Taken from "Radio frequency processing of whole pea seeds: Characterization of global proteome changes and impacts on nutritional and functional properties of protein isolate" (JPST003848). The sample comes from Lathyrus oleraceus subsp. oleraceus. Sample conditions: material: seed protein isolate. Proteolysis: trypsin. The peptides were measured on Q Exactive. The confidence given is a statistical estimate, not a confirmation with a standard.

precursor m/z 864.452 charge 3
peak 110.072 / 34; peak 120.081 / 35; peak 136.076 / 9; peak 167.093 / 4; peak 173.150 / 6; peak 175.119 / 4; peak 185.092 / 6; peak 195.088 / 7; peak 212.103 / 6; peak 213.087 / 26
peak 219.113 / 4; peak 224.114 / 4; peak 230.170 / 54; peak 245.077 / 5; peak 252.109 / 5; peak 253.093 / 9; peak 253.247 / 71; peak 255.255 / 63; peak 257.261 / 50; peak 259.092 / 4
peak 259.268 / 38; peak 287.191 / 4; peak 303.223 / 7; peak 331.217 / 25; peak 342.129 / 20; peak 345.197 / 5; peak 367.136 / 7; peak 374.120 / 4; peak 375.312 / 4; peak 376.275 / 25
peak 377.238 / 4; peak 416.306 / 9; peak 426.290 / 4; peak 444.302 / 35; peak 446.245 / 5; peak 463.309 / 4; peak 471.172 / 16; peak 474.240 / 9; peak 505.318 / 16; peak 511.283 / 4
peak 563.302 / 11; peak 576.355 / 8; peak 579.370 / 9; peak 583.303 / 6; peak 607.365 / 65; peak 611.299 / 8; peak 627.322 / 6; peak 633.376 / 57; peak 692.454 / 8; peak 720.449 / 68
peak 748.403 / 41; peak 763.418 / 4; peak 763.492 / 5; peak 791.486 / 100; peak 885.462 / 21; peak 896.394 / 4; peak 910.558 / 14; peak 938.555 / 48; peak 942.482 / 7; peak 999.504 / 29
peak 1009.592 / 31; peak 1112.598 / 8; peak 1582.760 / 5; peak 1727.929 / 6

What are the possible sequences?
[TMT6plex]-TIYLAFAPDEEIGGHDGAEK[TMT6plex] (firm, 99%)

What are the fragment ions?
110.072: Imm-H | 120.081: Imm-F | 136.076: Imm-Y | 167.093: internal GH-CO | 185.092: internal PD-CO | 195.088: internal GH | 213.087: internal PD | 219.113: internal AF | 230.170: tag ion | 245.077: internal DE | 252.109: internal GGH | 253.093: internal HD | 259.092: internal EE | 303.223: a1+ | 331.217: b1+ | 342.129: internal PDE | 367.136: internal GGHD | 374.120: internal DEE | 376.275: y1+ | 416.306: a2+ | 426.290: b2-H2O+ | 444.302: b2+ | 471.172: internal PDEE | 505.318: y2+ | 576.355: y3+ | 579.370: a3+ | 607.365: b3+ | 633.376: y4+ | 692.454: a4+ | 720.449: b4+ | 748.403: y5+ | 763.492: a5+ | 791.486: b5+ | 885.462: y6+ | 910.558: a6+ | 938.555: b6+ | 942.482: y7+ | 999.504: y8+ | 1009.592: b7+ | 1112.598: y9+ | 1582.760: y13+

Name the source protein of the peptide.
N-acyl-aliphatic-L-amino acid amidohydrolase (KIW84_063188, A0A9D5A6G7, Pisum sativum), residues 158 to 177; number of other genes with the same peptide: 1.

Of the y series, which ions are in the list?
y1, y2, y3, y4, y5, y6, y7, y8, y9 and y13.

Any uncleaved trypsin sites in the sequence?
Missed cleavages: none.

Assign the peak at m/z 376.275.
m/z 376.275 represents y1+, namely the last residue (K), charge 1+.